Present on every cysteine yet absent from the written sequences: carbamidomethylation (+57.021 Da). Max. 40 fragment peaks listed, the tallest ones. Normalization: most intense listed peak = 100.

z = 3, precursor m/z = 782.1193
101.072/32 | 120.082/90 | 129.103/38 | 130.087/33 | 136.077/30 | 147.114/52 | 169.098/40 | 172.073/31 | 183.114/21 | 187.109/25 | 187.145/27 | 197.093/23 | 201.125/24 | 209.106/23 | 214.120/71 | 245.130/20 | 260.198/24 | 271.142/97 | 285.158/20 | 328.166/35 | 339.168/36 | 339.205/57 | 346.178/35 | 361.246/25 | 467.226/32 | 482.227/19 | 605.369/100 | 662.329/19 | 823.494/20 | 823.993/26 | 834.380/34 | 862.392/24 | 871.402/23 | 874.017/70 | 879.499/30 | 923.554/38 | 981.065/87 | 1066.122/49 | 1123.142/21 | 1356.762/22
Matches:
1. VNGLDVTSLRPFDLVIPFTIK	very strong
Mods: none
Theoretical neutral mass: 2343.3202 Da
Precursor error: +6.8 ppm
Explained intensity: 70%
Bond coverage: 11 of 20
Taxon: Homo sapiens
Neutral mass: 2343.336 Da
Annotated peaks:
101.072/32 unassigned | 120.082/90 immonium F | 129.103/38 y(1)-18 | 130.087/33 y(1)-17 | 136.077/30 unassigned | 147.114/52 y(1) | 169.098/40 unassigned | 172.073/31 internal NG | 183.114/21 internal VT-18 | 187.109/25 unassigned | 187.145/27 unassigned | 197.093/23 b(2)-17 | 201.125/24 internal VT | 209.106/23 unassigned | 214.120/71 b(2) | 245.130/20 internal PF | 260.198/24 y(2) | 271.142/97 b(3) | 285.158/20 internal NGL | 328.166/35 internal PFT-18 | 339.168/36 unassigned | 339.205/57 unassigned | 346.178/35 internal PFT | 361.246/25 y(3) | 467.226/32 unassigned | 482.227/19 b(5)-17 | 605.369/100 y(5) | 662.329/19 unassigned | 823.494/20 y(14)^2 | 823.993/26 y(14)^2 isotope | 834.380/34 unassigned | 862.392/24 unassigned | 871.402/23 unassigned | 874.017/70 y(15)^2 | 879.499/30 unassigned | 923.554/38 y(16)^2 | 981.065/87 y(17)^2 | 1066.122/49 y(19)^2 | 1123.142/21 y(20)^2 | 1356.762/22 unassigned

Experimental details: The sample analysed here came from Homo sapiens. Sample details: material: cell line; strain: IOSE397. Spectra were acquired by HCD fragmentation.